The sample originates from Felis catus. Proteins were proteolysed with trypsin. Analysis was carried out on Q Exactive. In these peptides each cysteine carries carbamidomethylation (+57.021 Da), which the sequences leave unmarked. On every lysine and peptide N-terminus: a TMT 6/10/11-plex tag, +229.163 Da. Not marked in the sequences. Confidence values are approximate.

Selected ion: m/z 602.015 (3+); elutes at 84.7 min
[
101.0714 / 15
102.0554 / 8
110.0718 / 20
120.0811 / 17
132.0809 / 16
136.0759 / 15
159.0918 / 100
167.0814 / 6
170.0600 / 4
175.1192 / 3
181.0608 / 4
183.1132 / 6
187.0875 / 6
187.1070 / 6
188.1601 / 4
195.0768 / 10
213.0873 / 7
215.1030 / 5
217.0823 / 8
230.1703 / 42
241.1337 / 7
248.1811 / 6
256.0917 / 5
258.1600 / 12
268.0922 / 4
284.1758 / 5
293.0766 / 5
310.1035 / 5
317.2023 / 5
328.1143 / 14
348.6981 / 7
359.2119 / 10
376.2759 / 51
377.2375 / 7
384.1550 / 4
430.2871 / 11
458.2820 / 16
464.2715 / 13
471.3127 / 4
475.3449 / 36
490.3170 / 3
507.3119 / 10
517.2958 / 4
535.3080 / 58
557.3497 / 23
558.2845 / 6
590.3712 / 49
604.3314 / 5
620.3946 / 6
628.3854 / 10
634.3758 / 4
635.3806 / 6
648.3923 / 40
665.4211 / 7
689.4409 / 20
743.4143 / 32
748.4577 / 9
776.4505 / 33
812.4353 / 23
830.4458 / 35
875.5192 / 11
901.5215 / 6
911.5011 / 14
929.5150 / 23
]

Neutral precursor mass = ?
M = (m/z − 1.00728) × 3 = 1803.023 Da.

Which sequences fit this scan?
1) EVVADSVWVDVK [99%]

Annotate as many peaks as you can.
102.0554 immonium E
159.0918 immonium W
187.1070 internal-SV
215.1030 internal-VD
230.1703 cleaved tag
359.2119 b(1)
376.2759 y(1)
430.2871 a(2)
458.2820 b(2)
475.3449 y(2)
557.3497 b(3)
590.3712 y(3)
628.3854 b(4)
689.4409 y(4)
743.4143 b(5)
812.4353 b(6)-H2O
830.4458 b(6)
875.5192 y(5)
901.5215 a(7)
911.5011 b(7)-H2O
929.5150 b(7)

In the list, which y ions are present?
y1, y2, y3, y4 and y5.

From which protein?
Complement C3 (C3, Q2UVX4, Bos taurus), residues 543 to 554 (not unique: other genes encoding it, 1).

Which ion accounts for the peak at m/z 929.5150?
m/z 929.5150 is labelled b(7), which refers to the first 7 residues (EVVADSV), charge 1+.